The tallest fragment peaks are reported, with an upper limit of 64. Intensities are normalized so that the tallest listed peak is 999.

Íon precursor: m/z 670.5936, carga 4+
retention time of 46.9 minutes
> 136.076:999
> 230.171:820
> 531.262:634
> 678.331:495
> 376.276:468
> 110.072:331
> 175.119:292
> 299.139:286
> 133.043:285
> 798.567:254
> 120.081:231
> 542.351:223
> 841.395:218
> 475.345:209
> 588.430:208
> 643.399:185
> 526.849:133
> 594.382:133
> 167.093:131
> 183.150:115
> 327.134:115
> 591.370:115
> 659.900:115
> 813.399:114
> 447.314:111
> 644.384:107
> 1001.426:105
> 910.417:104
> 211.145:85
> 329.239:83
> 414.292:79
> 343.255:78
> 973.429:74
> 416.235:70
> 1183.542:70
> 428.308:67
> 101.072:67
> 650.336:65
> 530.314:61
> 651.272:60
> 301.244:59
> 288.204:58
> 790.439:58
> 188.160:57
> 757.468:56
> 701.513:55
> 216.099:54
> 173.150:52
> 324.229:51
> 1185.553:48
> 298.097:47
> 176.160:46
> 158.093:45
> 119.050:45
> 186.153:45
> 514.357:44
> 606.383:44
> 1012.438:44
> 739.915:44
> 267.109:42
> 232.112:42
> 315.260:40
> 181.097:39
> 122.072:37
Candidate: (+229.16)-GEDFYC(+57.02)VTC(+57.02)HETK(+229.16)FAK(+229.16) [0.99]
Mods: a TMT 6/10/11-plex tag on the N-terminus, carbamidomethylation on C6, carbamidomethylation on C9, a TMT 6/10/11-plex tag on K13 and a TMT 6/10/11-plex tag on K16; Elemental formula: C111[13C]12H186N25[15N]3O34S2; Monoisotopic mass: 2678.3441 Da; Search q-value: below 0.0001; Protein: Four and a half LIM domains protein 1 (Fhl1, P97447); Protein positions: 145-160; Protein's organism: Mus musculus; Observed mass: 2678.345 Da
Labelled peaks:
* 376.276 = y1
* 447.314 = y2
* 594.382 = y3
* 526.849 = y5++
* 591.370 = y6++
* 659.900 = y7++
* 739.915 = y8++
* 790.439 = y9++
* 416.235 = b2
* 531.262 = b3
* 678.331 = b4
* 841.395 = b5
* 1001.426 = b6
* 1183.542 = b8-H2O
* 650.336 = a4
* 813.399 = a5
* 973.429 = a6
* 267.109 = int(HE)
* 298.097 = int(C(+57.02)H)
* 606.383 = int(TK(+229.16)F)
* 110.072 = imm H
* 120.081 = imm F
* 133.043 = imm C(cam)
* 136.076 = imm Y
* 230.171 = whole tag

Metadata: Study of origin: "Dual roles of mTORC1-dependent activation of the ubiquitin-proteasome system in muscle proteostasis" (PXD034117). The sample originates from Mus musculus. Conditions of this sample: material: skeletal muscle. Enzymatic digestion was performed using trypsin. Mass spectrometer used: Q Exactive HF.